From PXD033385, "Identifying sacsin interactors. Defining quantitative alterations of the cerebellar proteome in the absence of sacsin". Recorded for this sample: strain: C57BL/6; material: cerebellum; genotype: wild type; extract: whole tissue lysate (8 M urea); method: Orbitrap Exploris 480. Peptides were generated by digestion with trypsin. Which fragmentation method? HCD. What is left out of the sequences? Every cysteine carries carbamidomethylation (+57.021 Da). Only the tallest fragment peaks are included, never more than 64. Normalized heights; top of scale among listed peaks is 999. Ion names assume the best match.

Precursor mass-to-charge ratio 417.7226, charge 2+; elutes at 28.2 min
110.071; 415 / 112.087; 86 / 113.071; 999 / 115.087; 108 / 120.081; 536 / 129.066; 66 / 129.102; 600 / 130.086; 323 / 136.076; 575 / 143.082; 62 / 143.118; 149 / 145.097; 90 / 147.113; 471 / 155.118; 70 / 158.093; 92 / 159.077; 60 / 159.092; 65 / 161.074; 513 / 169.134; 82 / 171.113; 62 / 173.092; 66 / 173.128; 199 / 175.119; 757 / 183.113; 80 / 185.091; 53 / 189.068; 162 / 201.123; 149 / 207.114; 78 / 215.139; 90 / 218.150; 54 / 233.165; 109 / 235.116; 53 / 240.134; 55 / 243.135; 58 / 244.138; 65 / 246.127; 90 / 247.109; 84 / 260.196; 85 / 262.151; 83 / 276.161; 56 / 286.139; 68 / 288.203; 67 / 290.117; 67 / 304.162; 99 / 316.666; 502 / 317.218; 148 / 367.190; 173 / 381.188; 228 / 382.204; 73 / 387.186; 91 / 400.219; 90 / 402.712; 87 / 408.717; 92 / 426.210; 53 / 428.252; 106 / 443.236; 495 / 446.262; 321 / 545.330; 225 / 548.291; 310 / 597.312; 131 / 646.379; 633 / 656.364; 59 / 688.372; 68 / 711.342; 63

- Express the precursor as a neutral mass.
  Using (m/z − 1.00728) × 2, the mass is 833.431 Da.

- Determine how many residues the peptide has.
  The peptide has 8 residues.

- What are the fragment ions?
  147.11 y1 +K | 260.20 y2 +L | 317.22 y3 +G | 446.26 y4 +E | 545.33 y5 +V | 646.38 y6 +T | 189.07 b2 +GM | 290.12 b3 +T | 129.10 y1-H2O | 130.09 y1-NH3 | 428.25 y4-H2O | 161.07 a2 | 408.72 precursor-H2O²⁺ | 286.14 internal VEG | 387.19 internal TVEG

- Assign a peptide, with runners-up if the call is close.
  GMTVEGLK
Reliability: very high
Next best: none

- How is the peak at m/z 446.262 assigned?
  What appears at m/z 446.262 is y4, namely the last 4 residues (EGLK), charge 1+.

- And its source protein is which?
  Bifunctional glutamate/proline--tRNA ligase (EPRS1, P07814, Homo sapiens), residues 465 to 472; the same sequence is also encoded elsewhere (other genes: 1).

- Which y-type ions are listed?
  y1, y2, y3, y4, y5 and y6.